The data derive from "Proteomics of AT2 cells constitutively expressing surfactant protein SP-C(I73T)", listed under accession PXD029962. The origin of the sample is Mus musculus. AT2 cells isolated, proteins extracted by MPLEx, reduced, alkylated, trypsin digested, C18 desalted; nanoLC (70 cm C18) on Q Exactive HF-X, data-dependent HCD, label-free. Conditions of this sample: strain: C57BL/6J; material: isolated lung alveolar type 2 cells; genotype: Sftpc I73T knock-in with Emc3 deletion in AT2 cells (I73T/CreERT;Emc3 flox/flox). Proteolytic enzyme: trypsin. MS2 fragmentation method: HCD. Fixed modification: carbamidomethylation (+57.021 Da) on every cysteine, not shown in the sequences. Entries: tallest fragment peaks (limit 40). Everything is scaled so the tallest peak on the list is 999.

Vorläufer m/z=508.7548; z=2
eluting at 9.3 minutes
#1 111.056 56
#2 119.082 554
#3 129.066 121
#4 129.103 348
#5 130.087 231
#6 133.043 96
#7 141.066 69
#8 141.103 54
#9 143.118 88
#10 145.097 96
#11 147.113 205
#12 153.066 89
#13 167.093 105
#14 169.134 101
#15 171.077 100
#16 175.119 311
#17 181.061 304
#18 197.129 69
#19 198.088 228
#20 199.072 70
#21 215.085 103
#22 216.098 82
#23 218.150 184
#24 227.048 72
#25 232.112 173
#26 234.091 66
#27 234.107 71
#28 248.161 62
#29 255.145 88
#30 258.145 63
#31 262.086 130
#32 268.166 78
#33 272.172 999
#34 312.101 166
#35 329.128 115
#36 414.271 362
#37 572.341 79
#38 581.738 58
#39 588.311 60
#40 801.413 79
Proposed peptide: TNDNGTPVAK [confident]
Mods: none; Formula: C41H69N13O17; Precursor error: +1.6 ppm; Backbone bonds with an ion: 5 of 9; Protein match: Sodium-dependent phosphate transport protein 2B (Slc34a2, Q9DBP0); Location: 38-47; Taxon: Mus musculus
Peak assignments:
m/z 129.10: y1-H2O
m/z 130.09: y1-NH3
m/z 147.11: y1
m/z 198.09: b2-H2O
m/z 199.07: b2-NH3
m/z 216.10: b2
m/z 218.15: y2
m/z 268.17: int. PVA
m/z 414.27: y4
m/z 572.34: y6
m/z 801.41: y8